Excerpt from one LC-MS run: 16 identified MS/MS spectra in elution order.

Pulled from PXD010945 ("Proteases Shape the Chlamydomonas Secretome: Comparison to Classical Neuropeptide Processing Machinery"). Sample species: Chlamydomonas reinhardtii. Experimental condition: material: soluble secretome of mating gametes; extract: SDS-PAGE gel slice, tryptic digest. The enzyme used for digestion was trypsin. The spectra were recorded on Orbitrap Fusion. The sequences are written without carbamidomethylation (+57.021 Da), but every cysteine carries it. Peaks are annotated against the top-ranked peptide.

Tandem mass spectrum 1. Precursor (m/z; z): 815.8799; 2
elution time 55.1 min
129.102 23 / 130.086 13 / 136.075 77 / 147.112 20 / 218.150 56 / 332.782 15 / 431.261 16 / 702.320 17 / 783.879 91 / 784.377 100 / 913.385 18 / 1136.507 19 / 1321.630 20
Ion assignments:
147.112  y1
218.150  y2
431.261  y4
913.385  b7
129.102  y1-H2O
130.086  y1-NH3
702.320  b6-CH4SO
1136.507  b10-CH4SO
783.879  parent-CH4SO++
784.377  parent-CH4SO++ 13C
Candidate: FRM(+15.99)EGEFTADNVAK
Estimated confidence: 90%
Elemental formula: C70H107N19O24S; Calculated monoisotopic mass: 1629.7457 Da

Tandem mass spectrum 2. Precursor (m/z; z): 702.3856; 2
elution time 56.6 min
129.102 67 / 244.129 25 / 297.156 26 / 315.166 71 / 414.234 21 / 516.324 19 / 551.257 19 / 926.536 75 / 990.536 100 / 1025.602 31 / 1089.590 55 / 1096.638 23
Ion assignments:
551.257  y4
990.536  y9
1089.590  y10
244.129  b2
315.166  b3
414.234  b4
926.536  y9-CH4SO
1025.602  y10-CH4SO
1096.638  y11-CH4SO
297.156  b3-H2O
Candidate: DKAVGGVLITM(+15.99)QR
Estimated confidence: 90%
Elemental formula: C59H106N18O19S; Calculated monoisotopic mass: 1402.7602 Da

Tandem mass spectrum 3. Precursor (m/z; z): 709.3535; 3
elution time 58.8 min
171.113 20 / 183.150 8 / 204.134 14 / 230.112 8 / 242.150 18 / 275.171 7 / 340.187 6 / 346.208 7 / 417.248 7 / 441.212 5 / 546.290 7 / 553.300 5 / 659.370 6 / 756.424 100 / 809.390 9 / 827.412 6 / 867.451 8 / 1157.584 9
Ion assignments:
204.134  y2
275.171  y3
346.208  y4
417.248  y5
546.290  y6
659.370  y7
756.424  y8
1157.584  y12
171.113  b2
242.150  b3
867.451  y9-NH3
809.390  b12-H2O
230.112  int TQ
340.187  int PLE
553.300  int PLEAAA
Candidate: VAAAGGGAGGGTAAGDTQPLEAAAGK
Estimated confidence: 90%
Elemental formula: C87H144N28O34; Calculated monoisotopic mass: 2125.0400 Da

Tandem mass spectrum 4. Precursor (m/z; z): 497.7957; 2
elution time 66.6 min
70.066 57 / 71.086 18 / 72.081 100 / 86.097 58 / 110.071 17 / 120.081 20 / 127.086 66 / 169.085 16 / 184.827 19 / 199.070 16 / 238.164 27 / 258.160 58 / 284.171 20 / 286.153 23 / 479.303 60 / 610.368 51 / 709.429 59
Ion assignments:
284.171  y2
610.368  y6
709.429  y7
286.153  b2
479.303  y4-NH3
258.160  a2
72.081  Imm-V
86.097  Imm-L/I
110.071  Imm-H
Candidate: VWVGGLVHK
Estimated confidence: 90%
Elemental formula: C48H75N13O10; Calculated monoisotopic mass: 993.5760 Da

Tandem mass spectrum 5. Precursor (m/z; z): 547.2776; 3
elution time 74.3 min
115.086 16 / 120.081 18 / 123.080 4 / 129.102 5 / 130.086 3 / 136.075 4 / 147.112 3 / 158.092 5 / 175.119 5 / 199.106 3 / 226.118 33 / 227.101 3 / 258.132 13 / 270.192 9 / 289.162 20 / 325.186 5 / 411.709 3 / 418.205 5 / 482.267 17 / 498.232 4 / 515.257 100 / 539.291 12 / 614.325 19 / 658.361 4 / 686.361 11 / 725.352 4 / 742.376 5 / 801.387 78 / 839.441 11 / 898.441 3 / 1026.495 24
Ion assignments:
175.119  y1
289.162  y3
418.205  y4
515.257  y5
258.132  y5++
614.325  y6
742.376  y7
839.441  y8
270.192  b2
482.267  b4
539.291  b5
686.361  b6
801.387  b7
898.441  b8
1026.495  b9
158.092  y1-NH3
498.232  y5-NH3
725.352  y7-NH3
411.709  y8-NH3++
199.106  int PE-CO
226.118  int PQ
227.101  int PE
325.186  int PQV
120.081  Imm-F
Candidate: RLPDGFDPQVPEGGR
Estimated confidence: 99%
Elemental formula: C71H110N22O23; Calculated monoisotopic mass: 1638.8114 Da

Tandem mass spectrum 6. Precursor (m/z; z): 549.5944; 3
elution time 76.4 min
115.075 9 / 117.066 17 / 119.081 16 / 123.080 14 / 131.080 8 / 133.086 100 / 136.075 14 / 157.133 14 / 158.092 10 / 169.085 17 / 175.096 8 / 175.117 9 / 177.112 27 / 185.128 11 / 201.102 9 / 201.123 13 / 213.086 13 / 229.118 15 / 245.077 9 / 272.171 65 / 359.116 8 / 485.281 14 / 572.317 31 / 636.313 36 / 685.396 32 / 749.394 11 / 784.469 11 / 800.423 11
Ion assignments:
175.117  y1
636.313  y5
749.394  y6
229.118  b2
158.092  y1-NH3
485.281  y4-CH4SO
572.317  y5-CH4SO
685.396  y6-CH4SO
800.423  y7-CH4SO
201.123  a2
Candidate: IDVDENPDLSNM(+15.99)LR
Estimated confidence: 90%
Elemental formula: C67H111N19O27S; Calculated monoisotopic mass: 1645.7618 Da

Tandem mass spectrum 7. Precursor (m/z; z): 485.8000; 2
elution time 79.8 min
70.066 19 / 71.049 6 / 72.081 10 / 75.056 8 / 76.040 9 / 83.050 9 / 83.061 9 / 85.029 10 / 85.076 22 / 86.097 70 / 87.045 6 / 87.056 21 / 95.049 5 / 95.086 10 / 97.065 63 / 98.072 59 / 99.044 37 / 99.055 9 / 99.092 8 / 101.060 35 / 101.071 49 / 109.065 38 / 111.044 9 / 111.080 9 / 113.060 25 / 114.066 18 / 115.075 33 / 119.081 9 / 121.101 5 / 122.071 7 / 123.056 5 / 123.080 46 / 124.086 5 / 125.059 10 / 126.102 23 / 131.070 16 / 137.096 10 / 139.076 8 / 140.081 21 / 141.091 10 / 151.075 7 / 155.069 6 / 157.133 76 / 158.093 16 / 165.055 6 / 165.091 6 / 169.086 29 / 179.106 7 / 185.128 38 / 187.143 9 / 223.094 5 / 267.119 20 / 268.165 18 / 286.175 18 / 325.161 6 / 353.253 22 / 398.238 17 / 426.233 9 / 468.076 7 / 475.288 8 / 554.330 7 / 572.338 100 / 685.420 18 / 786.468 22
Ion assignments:
475.288  y5
572.338  y6
685.420  y7
786.468  y8
185.128  b2
286.175  b3
554.330  y6-H2O
268.165  b3-H2O
157.133  a2
426.233  int PGTGL
70.066  Imm-P
86.097  Imm-L/I
Candidate: ALTLPGTGLK
Estimated confidence: 90%
Elemental formula: C44H79N11O13; Calculated monoisotopic mass: 969.5859 Da

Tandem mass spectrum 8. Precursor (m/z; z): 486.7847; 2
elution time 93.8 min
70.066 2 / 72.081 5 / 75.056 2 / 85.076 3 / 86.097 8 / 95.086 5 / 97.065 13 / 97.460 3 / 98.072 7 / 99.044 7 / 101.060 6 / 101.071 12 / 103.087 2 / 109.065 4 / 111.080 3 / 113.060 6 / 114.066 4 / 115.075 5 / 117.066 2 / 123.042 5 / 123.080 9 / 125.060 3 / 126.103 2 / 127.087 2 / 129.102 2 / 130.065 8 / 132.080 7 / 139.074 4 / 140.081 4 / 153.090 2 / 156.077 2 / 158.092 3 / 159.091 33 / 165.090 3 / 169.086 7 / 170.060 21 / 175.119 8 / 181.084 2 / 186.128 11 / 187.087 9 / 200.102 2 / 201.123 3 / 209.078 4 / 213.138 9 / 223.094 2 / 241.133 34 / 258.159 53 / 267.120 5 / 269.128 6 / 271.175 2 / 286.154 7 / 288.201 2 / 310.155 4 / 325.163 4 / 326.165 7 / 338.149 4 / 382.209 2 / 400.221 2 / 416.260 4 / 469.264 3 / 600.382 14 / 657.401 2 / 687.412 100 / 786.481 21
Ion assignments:
175.119  y1
288.201  y2
416.260  y3
600.382  y5
687.412  y6
786.481  y7
286.154  b2
158.092  y1-NH3
271.175  y2-NH3
258.159  a2
200.102  int AQ
201.123  int SL
400.221  int SLAQ
72.081  Imm-V
86.097  Imm-L/I
101.071  Imm-Q
159.091  Imm-W
Candidate: WVSLAQLR
Estimated confidence: 99%
Elemental formula: C45H73N13O11; Calculated monoisotopic mass: 971.5553 Da

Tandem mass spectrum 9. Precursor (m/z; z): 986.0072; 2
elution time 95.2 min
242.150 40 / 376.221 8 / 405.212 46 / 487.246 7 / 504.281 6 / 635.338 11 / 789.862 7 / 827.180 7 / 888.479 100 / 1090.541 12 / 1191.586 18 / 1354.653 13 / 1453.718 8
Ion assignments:
635.338  y7
888.479  y10
1090.541  y12
1191.586  y13
1354.653  y14
1453.718  y15
242.150  b2
405.212  b3
376.221  int YLV
504.281  int QYLV
Candidate: LQYLVYTSDPGVGGISSSK
Estimated confidence: 90%
Elemental formula: C88H139N21O30; Calculated monoisotopic mass: 1969.9997 Da

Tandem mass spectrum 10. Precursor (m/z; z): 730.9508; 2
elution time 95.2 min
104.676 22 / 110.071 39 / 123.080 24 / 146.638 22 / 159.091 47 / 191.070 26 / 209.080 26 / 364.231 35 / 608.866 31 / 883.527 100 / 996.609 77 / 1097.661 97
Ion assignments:
883.527  y8
996.609  y9
1097.661  y10
364.231  b3
608.866  y11-H2O++
110.071  Imm-H
Candidate: ILHTINALLVPTR
Estimated confidence: 90%
Elemental formula: C67H117N19O17; Calculated monoisotopic mass: 1459.8875 Da

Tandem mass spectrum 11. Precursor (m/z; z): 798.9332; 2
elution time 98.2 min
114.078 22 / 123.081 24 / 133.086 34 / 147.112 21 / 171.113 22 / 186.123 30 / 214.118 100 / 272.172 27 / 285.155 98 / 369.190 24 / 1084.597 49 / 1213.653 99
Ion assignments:
272.172  y2
1084.597  y10
214.118  b2
285.155  b3
186.123  a2
171.113  int VA
Candidate: NVAVEGTELEIAVPR
Estimated confidence: 90%
Elemental formula: C69H117N19O24; Calculated monoisotopic mass: 1595.8519 Da

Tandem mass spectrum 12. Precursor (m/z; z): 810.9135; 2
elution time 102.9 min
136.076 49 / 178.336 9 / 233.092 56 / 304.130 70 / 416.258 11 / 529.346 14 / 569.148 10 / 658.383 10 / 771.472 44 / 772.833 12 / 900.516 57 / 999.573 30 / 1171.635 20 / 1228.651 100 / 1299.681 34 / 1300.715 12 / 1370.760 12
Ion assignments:
416.258  y4
529.346  y5
658.383  y6
771.472  y7
900.516  y8
999.573  y9
1171.635  y11
1228.651  y12
1299.681  y13
233.092  b2-H2O
304.130  b3-H2O
136.076  Imm-Y
Candidate: YSAAGGDVELELGALR
Estimated confidence: 99%
Elemental formula: C70H113N19O25; Calculated monoisotopic mass: 1619.8155 Da

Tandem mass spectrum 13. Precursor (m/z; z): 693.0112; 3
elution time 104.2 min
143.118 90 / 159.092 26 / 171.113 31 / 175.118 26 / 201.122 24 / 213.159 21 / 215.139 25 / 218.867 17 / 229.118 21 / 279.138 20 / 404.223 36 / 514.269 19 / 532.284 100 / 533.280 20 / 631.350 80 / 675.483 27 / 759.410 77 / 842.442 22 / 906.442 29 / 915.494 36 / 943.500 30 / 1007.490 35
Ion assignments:
175.118  y1
404.223  y3
532.284  y4
631.350  y5
759.410  y6
906.442  y7
1007.490  y8
171.113  b2
514.269  y4-H2O
842.442  y7-CH4SO
143.118  a2
201.122  int TV
213.159  int LV
229.118  int VE
Candidate: AVENDLVETVTM(+15.99)QVQTQR
Estimated confidence: 90%
Elemental formula: C85H145N25O33S; Calculated monoisotopic mass: 2076.0157 Da

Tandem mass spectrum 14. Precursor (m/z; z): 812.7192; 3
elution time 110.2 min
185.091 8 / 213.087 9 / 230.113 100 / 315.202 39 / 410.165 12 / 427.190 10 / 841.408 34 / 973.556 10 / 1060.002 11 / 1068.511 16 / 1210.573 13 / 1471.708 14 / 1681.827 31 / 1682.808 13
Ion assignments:
315.202  y3
1210.573  y10
1471.708  y13
1681.827  y15
841.408  y15++
1068.511  y20++
230.113  b3
1060.002  y20-NH3++
185.091  int PD-CO
213.087  int PD
Candidate: TGAAPDNGAPIGGFFDEFNKDPAK
Estimated confidence: 90%
Elemental formula: C109H158N28O36; Calculated monoisotopic mass: 2435.1394 Da

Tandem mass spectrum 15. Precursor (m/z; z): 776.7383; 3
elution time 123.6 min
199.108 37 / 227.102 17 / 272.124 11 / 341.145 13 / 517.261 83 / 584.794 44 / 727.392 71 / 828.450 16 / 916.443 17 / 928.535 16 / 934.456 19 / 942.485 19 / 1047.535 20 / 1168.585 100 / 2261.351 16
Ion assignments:
517.261  y5
727.392  y7
828.450  y8
942.485  y9
1168.585  y11
584.794  y11++
934.456  b8
1047.535  b9
916.443  b8-H2O
199.108  int TP
227.102  int PE
341.145  int PEN
Candidate: EDFKDVISLLPENTPLPASDK
Estimated confidence: 90%
Elemental formula: C104H166N24O36; Calculated monoisotopic mass: 2327.1897 Da

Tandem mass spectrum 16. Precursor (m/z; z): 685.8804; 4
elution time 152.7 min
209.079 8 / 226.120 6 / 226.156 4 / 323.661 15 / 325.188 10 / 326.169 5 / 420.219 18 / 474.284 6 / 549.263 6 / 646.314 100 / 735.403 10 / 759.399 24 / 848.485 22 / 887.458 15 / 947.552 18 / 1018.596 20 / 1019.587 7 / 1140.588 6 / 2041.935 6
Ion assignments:
420.219  y4
549.263  y5
646.314  y6
323.661  y6++
759.399  y7
887.458  y8
1140.588  y11
326.169  b3
735.403  b8
848.485  b9
947.552  b10
1018.596  b11
226.120  int PGA
325.188  int PVQ
Candidate: DPLPGAIALVALQQAAAGPVQLPEGSTR
Estimated confidence: 90%
Elemental formula: C121H202N34O38; Calculated monoisotopic mass: 2739.4919 Da